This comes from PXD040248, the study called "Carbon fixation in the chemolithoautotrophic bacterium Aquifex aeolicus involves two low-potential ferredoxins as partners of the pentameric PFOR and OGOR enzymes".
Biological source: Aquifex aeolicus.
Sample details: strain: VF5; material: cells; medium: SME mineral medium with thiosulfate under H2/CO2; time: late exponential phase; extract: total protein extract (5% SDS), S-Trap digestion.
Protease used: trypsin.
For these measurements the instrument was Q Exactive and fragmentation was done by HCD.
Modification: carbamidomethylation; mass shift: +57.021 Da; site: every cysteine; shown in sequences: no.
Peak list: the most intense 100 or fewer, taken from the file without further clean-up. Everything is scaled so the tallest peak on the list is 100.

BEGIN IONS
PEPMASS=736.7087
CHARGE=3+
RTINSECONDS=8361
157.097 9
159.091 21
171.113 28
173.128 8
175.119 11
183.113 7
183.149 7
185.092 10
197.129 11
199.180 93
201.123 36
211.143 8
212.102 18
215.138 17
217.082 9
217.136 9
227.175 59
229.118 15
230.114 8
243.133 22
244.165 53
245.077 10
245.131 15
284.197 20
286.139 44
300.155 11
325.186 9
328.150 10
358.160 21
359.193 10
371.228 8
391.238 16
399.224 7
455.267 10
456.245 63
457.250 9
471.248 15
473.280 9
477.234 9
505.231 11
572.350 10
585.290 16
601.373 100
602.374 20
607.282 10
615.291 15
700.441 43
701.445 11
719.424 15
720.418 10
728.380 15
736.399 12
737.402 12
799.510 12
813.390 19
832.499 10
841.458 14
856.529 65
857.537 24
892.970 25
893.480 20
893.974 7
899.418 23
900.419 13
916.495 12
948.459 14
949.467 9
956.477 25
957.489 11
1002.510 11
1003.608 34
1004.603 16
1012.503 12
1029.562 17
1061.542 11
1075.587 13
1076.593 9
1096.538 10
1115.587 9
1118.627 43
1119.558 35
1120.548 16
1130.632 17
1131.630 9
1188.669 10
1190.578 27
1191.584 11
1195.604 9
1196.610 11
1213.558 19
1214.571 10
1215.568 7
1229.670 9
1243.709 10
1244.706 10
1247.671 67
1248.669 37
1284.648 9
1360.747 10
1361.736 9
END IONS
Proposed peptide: GLDISEVEAVVNFHLPEDPK
Reliability: 90%
Runners-up: none found
Elemental formula: C99H154N24O33; Calculated mass: 2207.1110 Da; Mass error: -3.1 ppm; Explained intensity: 11%; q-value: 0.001; From protein: ATP-dependent RNA helicase DeaD (deaD, O66866); Species: Aquifex aeolicus; Precursor neutral mass: 2207.104 Da; Residues the ladder does not order: G1-L2, S5-E6, V7-V10, N12-L15, P16-E17, P19-K20
Interpreted peaks: 244.165 is y2, 359.193 is y3, 585.290 is y5, 1096.538 is y9, 1195.604 is y10, 171.113 is b2, 286.139 is b3, 399.224 is b4, 615.291 is b6, 371.228 is a4, 1196.610 is y10 iso1
Probable second peptide in the scan: ILEDFGVVPIMLK/2 at m/z 737.42, with 227.175 is b2, 391.238 is y3, 601.373 is y5, 700.441 is y6, 799.510 is y7, 856.529 is y8, 1118.627 is y10, 1247.671 is y11, 1360.747 is y12